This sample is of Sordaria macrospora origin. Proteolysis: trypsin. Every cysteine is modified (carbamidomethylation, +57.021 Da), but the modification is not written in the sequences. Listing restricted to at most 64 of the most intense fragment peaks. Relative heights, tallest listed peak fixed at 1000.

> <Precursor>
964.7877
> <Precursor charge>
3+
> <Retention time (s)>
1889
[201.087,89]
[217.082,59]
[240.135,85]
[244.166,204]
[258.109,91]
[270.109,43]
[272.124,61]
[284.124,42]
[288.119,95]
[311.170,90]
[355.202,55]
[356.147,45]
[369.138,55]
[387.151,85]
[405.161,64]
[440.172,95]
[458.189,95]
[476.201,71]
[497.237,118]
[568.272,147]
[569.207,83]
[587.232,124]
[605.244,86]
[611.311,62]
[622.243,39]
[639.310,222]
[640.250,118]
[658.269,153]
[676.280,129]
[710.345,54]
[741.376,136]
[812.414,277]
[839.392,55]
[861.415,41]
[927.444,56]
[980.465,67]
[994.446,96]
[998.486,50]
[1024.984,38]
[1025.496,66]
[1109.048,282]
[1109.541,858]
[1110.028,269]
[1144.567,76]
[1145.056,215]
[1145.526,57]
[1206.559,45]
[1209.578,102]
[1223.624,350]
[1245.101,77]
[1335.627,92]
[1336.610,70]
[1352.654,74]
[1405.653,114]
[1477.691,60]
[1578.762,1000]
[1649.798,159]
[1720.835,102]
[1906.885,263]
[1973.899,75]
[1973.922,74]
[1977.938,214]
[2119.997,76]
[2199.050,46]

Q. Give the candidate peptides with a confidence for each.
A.
#1 TSSEAEAPAAAGEAAPEEPKADAPAAEEPK - 0.99

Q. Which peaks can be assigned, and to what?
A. 201.087: int. EA | 217.082: int. SE | 240.135: int. APA | 244.166: y2 | 258.109: b3-H2O | 270.109: int. SEA-H2O | 272.124: int. AEA | 284.124: int. DAP | 288.119: int. SEA | 311.170: int. APAA | 355.202: y3-H2O | 356.147: int. PEE | 387.151: b4-H2O | 405.161: b4 | 458.189: b5-H2O | 476.201: b5 | 497.237: int. PAAAGE | 587.232: b6-H2O | 605.244: b6 | 658.269: b7-H2O | 676.280: b7 | 741.376: y7 | 812.414: y8 | 927.444: y9 | 980.465: y10-H2O | 998.486: y10 | 1024.984: y21^2 | 1109.048: y23^2 | 1109.541: y11-NH3 | 1144.567: y24^2 | 1223.624: y12 | 1335.627: y13-NH3 | 1352.654: y13 | 1578.762: y15 | 1649.798: y16 | 1720.835: y17 | 1906.885: y19 | 1977.938: y20 | 2119.997: y22 | 2199.050: y23-H2O

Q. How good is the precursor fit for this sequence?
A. Calc. m/z 964.7842, error +3.6 ppm.

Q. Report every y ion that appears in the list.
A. y2, y7, y8, y9, y10, y12, y13, y15, y16, y17, y19, y20, y21, y22, y23 and y24.